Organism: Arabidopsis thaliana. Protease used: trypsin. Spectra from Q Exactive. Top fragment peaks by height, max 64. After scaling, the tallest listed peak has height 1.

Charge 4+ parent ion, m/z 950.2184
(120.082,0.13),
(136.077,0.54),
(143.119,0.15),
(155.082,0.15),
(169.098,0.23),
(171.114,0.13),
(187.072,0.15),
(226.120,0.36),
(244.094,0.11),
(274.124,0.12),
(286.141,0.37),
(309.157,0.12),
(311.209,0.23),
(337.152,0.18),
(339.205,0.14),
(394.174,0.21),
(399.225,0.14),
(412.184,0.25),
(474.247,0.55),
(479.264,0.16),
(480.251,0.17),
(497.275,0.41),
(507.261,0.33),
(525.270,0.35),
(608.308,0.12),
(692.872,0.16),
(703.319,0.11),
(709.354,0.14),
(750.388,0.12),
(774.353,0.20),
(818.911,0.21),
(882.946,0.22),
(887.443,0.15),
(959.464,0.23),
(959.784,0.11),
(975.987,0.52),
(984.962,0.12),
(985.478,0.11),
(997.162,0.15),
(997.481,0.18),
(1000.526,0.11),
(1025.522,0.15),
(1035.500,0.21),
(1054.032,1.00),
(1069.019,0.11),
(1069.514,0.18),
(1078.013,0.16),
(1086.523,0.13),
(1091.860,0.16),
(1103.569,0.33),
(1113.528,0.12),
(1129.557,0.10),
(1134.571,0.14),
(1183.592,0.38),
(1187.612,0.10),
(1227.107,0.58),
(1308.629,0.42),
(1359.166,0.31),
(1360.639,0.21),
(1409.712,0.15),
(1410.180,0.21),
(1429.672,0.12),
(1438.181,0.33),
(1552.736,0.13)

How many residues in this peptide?
35 residues long.

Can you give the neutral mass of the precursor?
Neutral mass: 3796.844 Da; formula: (m/z − 1.00728) × 4.

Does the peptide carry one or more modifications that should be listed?
Yes, this peptide has carbamidomethylation on C16.

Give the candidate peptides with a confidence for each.
GEGPAIGIDLGTTYSC(cam)VGVWQHDRVEIIANDQGNR - 99%

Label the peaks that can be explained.
Y immonium (136.08); internal IG-CO (143.12); internal GP (155.08); internal PA (169.10); internal IG (171.11); b2 (187.07); internal GPA (226.12); b3 (244.09); internal GID (286.14); internal GPAI (339.21); b5-H2O (394.17); internal IGID (399.23); b5 (412.18); y4 (474.25); a6 (497.28); b6-H2O (507.26); b6 (525.27); y12²⁺ (692.87); y6 (703.32); y13²⁺ (750.39); y7 (774.35); y14²⁺ (818.91); y15²⁺ (882.95); y8 (887.44); y16²⁺ (975.99); y9 (1000.53); y17²⁺ (1025.52); y18²⁺ (1054.03); y29³⁺ (1091.86); y19²⁺ (1103.57); y10 (1129.56); y20²⁺ (1183.59); y21²⁺ (1227.11); y22²⁺ (1308.63); y23²⁺ (1359.17); y25-NH3²⁺ (1429.67); y25²⁺ (1438.18)

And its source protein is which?
Heat shock 70 kDa protein 3 (HSP70-3, O65719), residues 5 to 39 (not unique: other genes encoding it, 7).

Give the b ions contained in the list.
b2, b3, b5 and b6.